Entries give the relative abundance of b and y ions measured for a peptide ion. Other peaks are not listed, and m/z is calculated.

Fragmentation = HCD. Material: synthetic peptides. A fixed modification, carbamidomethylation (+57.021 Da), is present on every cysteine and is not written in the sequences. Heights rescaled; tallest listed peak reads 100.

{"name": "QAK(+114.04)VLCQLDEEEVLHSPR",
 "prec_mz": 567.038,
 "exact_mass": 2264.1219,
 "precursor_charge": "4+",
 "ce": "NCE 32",
 "mzs": [175.119, 200.103, 248.635, 272.172, 305.177, 327.700, 354.711, 359.204, 407.716, 419.233, 442.241, 483.754, 496.263, 537.919, 541.309, 548.275, 605.789, 609.347, 654.393, 662.331, 708.415, 726.360, 806.375, 814.424, 837.458, 862.917, 942.483, 966.500, 1095.543, 1210.570],
 "intensities": [9, 4, 11, 26, 5, 5, 5, 62, 3, 12, 6, 18, 79, 2, 5, 24, 100, 74, 6, 65, 32, 11, 13, 7, 29, 5, 4, 23, 11, 13],
 "ion": ["y1", "b2", "y4^2", "y2", "y5^2", "b5^2", "y6^2", "y3", "b6^2", "y7^2", "b3", "y8^2", "y4", "y13^3", "b4", "y9^2", "y10^2", "y5", "b5", "y11^2", "y6", "y12^2", "y13^2", "b6", "y7", "y14^2", "b7", "y8", "y9", "y10"]}

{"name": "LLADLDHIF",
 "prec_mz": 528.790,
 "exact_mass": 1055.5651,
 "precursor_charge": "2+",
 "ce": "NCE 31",
 "mzs": [166.086, 227.175, 279.170, 298.213, 389.708, 413.239, 416.229, 472.248, 531.256, 644.340, 759.367, 778.409, 830.404, 943.488],
 "intensities": [3, 61, 2, 6, 3, 4, 14, 3, 8, 11, 20, 12, 100, 19],
 "ion": ["y1", "b2", "y2", "b3", "b7^2", "b4", "y3", "y8^2", "y4", "y5", "y6", "b7", "y7", "y8"]}

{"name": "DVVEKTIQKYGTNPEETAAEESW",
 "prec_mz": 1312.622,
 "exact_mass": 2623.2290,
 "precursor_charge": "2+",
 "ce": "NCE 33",
 "mzs": [205.097, 215.103, 292.129, 314.171, 421.172, 443.214, 550.214, 621.251, 672.356, 692.289, 738.888, 785.440, 787.415, 793.336, 851.936, 913.499, 916.457, 922.379, 966.981, 1002.500, 1038.018, 1041.594, 1091.519, 1102.540, 1148.474, 1167.061, 1204.657, 1210.577, 1261.679, 1362.726, 1420.586, 1476.769],
 "intensities": [38, 100, 61, 86, 17, 60, 10, 12, 66, 13, 5, 29, 5, 13, 6, 34, 9, 4, 10, 11, 11, 20, 9, 12, 32, 13, 21, 5, 8, 5, 3, 8],
 "ion": ["y1", "b2", "y2", "b3", "y3", "b4", "y4", "y5", "b6", "y6", "b13^2", "b7", "b14^2", "y7", "b15^2", "b8", "b16^2", "y8", "b17^2", "b18^2", "b19^2", "b9", "y19^2", "b20^2", "y10", "b21^2", "b10", "b22^2", "b11", "b12", "y13", "b13"]}

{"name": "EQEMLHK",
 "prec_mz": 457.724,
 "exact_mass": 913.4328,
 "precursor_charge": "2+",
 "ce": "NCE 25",
 "mzs": [147.113, 258.108, 284.172, 397.256, 528.296, 657.339, 768.334],
 "intensities": [54, 16, 47, 34, 51, 100, 16],
 "ion": ["y1", "b2", "y2", "y3", "y4", "y5", "b6"]}

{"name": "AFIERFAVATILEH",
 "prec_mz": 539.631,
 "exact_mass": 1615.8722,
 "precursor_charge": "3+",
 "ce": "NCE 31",
 "mzs": [156.077, 219.113, 256.147, 285.119, 306.671, 309.174, 332.197, 342.190, 382.708, 398.203, 418.227, 467.761, 511.287, 578.827, 612.335, 617.341, 643.349, 683.372, 699.891, 764.409, 773.425, 782.441, 835.446, 934.515, 1005.552, 1106.599],
 "intensities": [87, 36, 3, 26, 4, 3, 2, 2, 5, 35, 9, 2, 21, 5, 30, 15, 34, 32, 100, 15, 13, 8, 40, 20, 7, 3],
 "ion": ["y1", "b2", "y4^2", "y2", "y5^2", "b5^2", "b3", "y6^2", "b6^2", "y3", "b7^2", "b8^2", "y4", "y10^2", "y5", "b5", "y11^2", "y6", "y12^2", "b6", "y13^2", "y7", "b7", "b8", "b9", "b10"]}

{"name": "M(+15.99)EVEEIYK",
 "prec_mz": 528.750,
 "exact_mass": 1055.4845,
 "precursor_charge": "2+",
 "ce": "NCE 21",
 "mzs": [147.113, 277.085, 310.176, 376.154, 390.711, 423.260, 505.196, 552.303, 634.239, 681.345, 747.323, 780.414, 909.456, 910.386],
 "intensities": [22, 62, 31, 46, 5, 14, 7, 18, 9, 77, 10, 100, 16, 8],
 "ion": ["y1", "b2", "y2", "b3", "y6^2", "y3", "b4", "y4", "b5", "y5", "b6", "y6", "y7", "b7"]}